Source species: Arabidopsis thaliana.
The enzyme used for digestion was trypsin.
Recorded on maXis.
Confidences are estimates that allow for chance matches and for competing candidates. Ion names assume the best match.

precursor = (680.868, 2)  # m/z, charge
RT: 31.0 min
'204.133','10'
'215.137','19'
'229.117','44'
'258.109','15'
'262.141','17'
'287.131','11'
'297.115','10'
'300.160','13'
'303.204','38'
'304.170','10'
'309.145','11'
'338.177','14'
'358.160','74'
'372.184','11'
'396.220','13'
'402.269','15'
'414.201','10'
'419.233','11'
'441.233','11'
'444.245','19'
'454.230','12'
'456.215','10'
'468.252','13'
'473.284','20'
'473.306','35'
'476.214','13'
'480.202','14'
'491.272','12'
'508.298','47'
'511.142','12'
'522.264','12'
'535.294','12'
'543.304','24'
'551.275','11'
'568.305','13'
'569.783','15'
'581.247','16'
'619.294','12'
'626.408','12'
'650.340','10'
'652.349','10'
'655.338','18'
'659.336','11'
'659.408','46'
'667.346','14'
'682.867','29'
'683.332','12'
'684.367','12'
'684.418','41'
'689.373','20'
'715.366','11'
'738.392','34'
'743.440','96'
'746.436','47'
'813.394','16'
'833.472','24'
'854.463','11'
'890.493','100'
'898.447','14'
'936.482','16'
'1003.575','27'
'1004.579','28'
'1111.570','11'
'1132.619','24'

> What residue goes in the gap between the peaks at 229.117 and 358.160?
The spacing comes out at 129.043. That corresponds to glutamate (E), residue mass 129.043.

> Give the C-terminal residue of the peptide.
Residue: lysine (K).

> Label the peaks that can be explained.
204.133: y_2, 229.117: b_2, 303.204: y_3, 358.160: b_3, 402.269: y_4, 473.306: y_5, 659.408: y_7, 746.436: y_8, 833.472: y_9, 890.493: y_10, 1003.575: y_11, 1004.579: y_11 M+1, 1132.619: y_12

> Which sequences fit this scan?
VEELGSSSVAVVGK
Confidence: 0.99